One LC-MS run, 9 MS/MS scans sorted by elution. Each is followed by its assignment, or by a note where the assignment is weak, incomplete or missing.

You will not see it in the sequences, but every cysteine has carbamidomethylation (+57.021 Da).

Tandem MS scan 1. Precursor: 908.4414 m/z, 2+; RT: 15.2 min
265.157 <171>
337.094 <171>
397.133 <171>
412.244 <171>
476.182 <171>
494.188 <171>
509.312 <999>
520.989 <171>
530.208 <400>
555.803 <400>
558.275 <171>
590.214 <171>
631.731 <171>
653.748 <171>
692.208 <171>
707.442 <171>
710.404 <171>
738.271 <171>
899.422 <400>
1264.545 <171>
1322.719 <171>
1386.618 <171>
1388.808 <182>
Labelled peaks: {"476.182": "b4-H2O", "494.188": "b4", "509.312": "y5", "707.442": "y7", "899.422": "parent-H2O(2+)", "1322.719": "y13", "1386.618": "b13-H2O"}
First choice: QYDSVDTNADVVPPPAK, tentative

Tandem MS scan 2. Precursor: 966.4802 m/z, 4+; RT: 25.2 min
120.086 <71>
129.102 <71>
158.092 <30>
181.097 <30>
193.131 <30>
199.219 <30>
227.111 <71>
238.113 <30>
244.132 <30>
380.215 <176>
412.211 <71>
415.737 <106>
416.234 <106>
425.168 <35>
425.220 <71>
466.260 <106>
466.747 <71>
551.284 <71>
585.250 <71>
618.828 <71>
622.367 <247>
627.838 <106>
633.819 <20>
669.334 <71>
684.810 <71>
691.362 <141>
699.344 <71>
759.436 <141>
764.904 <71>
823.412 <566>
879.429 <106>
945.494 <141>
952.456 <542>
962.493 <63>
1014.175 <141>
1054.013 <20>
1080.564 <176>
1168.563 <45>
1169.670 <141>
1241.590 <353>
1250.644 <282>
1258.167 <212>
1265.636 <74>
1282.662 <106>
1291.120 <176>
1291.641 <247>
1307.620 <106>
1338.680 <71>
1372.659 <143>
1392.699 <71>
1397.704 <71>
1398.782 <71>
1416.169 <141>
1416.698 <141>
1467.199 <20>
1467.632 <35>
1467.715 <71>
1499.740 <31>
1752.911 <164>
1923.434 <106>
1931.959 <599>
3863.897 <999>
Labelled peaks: {"158.092": "b3(2+)", "227.111": "b2-NH3", "380.215": "b7(2+)", "412.211": "y7(2+)", "415.737": "b8(2+)", "416.234": "b8(2+) 13C", "425.220": "y3", "466.260": "b9(2+)", "551.284": "b11-H2O(2+)", "622.367": "b6", "669.334": "y5", "691.362": "b13(2+)", "759.436": "b7", "764.904": "b14(2+)", "823.412": "y7", "879.429": "b16(2+)", "945.494": "y17(2+)", "952.456": "y8", "1014.175": "b28(3+)", "1080.564": "y9", "1241.590": "y22(2+)", "1250.644": "y11", "1265.636": "b12-NH3", "1282.662": "b12", "1291.120": "y23(2+)", "1372.659": "y24(2+)", "1397.704": "y12", "1416.169": "y25(2+)", "1752.911": "y16", "1931.959": "parent(2+)"}
First choice: SRAPPIHATTSYVFNDSEHGANLFGLKEPGMIYSR, confident
Chemical formula: C172H260N48O52S
Precursor error: +0.5 ppm
Stretches of unproven order: S1-A3, P4-I6, N15-D16, S17-E18, G20-L23, G25-L26, P29-G30, M31-I32, Y33-R35

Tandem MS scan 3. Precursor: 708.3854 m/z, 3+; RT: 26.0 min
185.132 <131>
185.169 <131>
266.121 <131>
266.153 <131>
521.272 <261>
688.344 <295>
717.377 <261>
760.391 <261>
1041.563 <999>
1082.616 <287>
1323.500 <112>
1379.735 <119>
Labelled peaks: {"521.272": "y9(2+)", "688.344": "b6", "717.377": "y6", "1041.563": "y9", "1082.616": "b10"}
First choice: KTYASHAPLLPNLMNSLPR, tentative

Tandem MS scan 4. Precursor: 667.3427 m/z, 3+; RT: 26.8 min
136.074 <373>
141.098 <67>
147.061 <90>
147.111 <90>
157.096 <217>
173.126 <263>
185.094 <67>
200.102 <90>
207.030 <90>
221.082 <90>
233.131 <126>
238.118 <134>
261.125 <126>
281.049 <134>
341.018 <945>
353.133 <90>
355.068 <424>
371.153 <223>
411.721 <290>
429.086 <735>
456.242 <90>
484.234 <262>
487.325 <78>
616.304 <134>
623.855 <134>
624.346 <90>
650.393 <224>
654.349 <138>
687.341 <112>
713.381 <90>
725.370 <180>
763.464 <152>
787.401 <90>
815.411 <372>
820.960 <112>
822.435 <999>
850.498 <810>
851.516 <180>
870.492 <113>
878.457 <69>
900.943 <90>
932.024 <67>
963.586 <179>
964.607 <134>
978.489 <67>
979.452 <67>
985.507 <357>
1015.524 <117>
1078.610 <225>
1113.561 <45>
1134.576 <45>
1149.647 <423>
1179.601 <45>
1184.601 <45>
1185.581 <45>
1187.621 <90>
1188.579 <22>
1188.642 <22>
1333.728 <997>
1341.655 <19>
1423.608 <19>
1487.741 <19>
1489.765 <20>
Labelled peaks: {"136.074": "imm. Y", "147.111": "y1", "173.126": "a2", "411.721": "y8(2+)", "654.349": "y6", "725.370": "y7", "822.435": "y8", "985.507": "y9", "1015.524": "b10", "1113.561": "y10", "1184.601": "y11", "1487.741": "y14"}
First choice: SLPSQFGVAQYPAFASTTK, fairly confident
Chemical formula: C92H138N22O28
Precursor error: +0.6 ppm
Stretches of unproven order: S1-Q5, F6-V8, F14-T18

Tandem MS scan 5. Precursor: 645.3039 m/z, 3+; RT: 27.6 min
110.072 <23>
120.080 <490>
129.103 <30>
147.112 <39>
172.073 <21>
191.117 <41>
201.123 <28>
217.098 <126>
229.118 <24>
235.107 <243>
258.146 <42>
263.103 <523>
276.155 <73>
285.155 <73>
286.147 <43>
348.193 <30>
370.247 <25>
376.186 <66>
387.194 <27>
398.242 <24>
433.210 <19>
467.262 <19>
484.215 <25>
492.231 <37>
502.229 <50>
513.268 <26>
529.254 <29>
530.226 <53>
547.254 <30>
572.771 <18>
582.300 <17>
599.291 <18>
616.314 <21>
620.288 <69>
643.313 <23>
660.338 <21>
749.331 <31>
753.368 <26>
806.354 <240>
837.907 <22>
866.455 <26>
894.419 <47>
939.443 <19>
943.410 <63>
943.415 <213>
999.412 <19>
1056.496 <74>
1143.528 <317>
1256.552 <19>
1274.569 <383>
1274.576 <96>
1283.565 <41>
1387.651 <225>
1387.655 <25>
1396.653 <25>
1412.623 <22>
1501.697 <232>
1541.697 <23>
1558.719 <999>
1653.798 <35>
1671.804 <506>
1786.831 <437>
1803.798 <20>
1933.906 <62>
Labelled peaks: {"110.072": "imm. H", "120.080": "imm. F", "129.103": "y1-H2O", "147.112": "y1", "172.073": "int. GN", "201.123": "int. SL", "229.118": "int. DL", "235.107": "a2", "258.146": "y2-H2O", "263.103": "b2", "276.155": "y2", "285.155": "int. LGN", "348.193": "a3", "376.186": "b3", "398.242": "int. LGNL", "433.210": "b4", "492.231": "y4", "530.226": "b5-NH3", "547.254": "b5", "620.288": "y6", "643.313": "b6-NH3", "660.338": "b6", "749.331": "y7", "806.354": "y8", "943.410": "y9", "1056.496": "y10", "1143.528": "y11", "1256.552": "y12-H2O", "1274.569": "y12", "1387.651": "y13", "1501.697": "y14", "1541.697": "y15-NH3", "1558.719": "y15", "1653.798": "y16-H2O", "1671.804": "y16", "1786.831": "y17", "1933.906": "parent"}
First choice: FDLGNLMSLHGEGASEEK, confident
Chemical formula: C82H128N22O30S
Precursor error: +0.6 ppm
Stretches of unproven order: G13-A14, S15-E16

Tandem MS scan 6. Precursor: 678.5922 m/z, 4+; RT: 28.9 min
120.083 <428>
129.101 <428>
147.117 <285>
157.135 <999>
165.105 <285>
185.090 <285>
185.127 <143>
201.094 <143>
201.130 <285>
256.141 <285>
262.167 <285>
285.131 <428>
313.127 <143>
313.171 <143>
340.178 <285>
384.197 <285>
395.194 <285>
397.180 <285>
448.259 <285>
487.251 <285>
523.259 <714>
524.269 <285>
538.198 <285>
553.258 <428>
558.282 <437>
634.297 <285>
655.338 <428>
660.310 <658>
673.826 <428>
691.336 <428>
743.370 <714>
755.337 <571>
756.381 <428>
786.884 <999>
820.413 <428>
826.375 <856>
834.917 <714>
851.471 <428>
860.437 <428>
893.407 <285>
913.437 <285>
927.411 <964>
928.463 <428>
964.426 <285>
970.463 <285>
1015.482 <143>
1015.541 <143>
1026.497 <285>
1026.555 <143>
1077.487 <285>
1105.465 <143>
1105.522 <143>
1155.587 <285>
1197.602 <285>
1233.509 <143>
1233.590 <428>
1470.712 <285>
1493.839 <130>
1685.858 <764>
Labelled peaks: {"120.083": "imm. F", "129.101": "y1-H2O", "285.131": "b2", "384.197": "b3", "395.194": "y3", "660.310": "b5", "691.336": "y6-CH4SO", "755.337": "y6", "786.884": "b14(2+)", "826.375": "y7", "834.917": "b15-NH3(2+)", "927.411": "y8", "1026.497": "y9", "1155.587": "y21-H2O(2+)", "1197.602": "b10-NH3", "1685.858": "b15"}
First choice: HFVFELKSPEDVSGLVTASCLM[+15.9949]TK, fairly confident
Chemical formula: C120H191N29O38S2
Precursor error: +1.9 ppm
Stretches of unproven order: H1-F2, F4-E5, L6-G14, S19-L21, M22-K24

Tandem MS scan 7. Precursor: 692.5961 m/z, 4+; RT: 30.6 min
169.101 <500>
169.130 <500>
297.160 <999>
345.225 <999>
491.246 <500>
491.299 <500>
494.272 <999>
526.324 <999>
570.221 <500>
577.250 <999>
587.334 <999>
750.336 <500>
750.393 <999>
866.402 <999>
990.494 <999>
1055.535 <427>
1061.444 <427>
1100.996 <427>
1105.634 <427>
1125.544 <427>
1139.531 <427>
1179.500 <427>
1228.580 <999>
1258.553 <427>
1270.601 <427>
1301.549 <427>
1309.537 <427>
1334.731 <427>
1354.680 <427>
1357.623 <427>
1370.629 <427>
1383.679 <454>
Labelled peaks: {"345.225": "y3", "587.334": "y5", "750.393": "y6", "1228.580": "y10", "1357.623": "y11"}
First choice: IIAVLETNEPVCAETYVDYNQLGR, tentative

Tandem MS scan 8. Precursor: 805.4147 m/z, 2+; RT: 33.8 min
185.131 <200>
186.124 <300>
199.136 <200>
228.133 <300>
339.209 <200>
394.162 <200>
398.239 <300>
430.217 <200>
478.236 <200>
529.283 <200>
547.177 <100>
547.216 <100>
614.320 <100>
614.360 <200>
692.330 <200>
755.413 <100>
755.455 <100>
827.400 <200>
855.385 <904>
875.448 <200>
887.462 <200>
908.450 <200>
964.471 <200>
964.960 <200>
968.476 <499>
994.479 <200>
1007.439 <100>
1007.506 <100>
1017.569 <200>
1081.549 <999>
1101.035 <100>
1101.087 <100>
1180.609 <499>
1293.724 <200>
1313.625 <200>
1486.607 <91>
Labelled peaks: {"430.217": "b5", "478.236": "y4", "529.283": "b6", "692.330": "y6", "755.455": "b8", "855.385": "y7", "968.476": "y8", "1081.549": "y9", "1180.609": "y10", "1293.724": "y11"}
First choice: GAMGIVLIYDVTDSR, fairly confident
Chemical formula: C70H116N18O23S
Precursor error: -2.0 ppm
Stretches of unproven order: G1-G4, D10-V11, T12-R15

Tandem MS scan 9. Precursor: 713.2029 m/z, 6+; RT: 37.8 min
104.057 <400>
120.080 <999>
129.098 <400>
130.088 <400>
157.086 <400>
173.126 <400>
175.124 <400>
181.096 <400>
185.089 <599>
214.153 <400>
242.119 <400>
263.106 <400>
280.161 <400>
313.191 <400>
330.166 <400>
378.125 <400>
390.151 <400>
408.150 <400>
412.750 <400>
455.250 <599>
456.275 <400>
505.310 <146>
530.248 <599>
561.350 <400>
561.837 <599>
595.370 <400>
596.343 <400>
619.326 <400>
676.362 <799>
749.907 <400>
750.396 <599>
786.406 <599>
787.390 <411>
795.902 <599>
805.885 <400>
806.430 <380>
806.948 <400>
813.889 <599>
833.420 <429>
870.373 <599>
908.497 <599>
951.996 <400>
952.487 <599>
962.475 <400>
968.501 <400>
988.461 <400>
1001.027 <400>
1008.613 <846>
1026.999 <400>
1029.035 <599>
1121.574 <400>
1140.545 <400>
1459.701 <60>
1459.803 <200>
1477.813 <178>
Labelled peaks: {"120.080": "imm. F", "175.124": "y1", "214.153": "a2", "313.191": "b3", "561.350": "y10(2+)", "676.362": "y12(2+)", "749.907": "y13(2+)", "962.475": "b8-NH3", "1008.613": "y9"}
First choice: QLAYAERFPEFATTPSPSLLGPSSDLFDDIVSPPVTRPR, tentative

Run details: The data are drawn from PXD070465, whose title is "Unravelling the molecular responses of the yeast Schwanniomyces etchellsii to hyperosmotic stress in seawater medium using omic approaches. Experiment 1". Schwanniomyces etchellsii was grown in freshwater-based (YPD) or seawater-based (SW-YPD) medium and sampled at different growth stages. Proteomes were compared to find molecular features behind its halotolerance. Recorded for this sample: organism: Schwanniomyces etchellsii; strain: CECT 11406; material: yeast cells. enzyme=trypsin. Acquisition instrument: TripleTOF 6600+.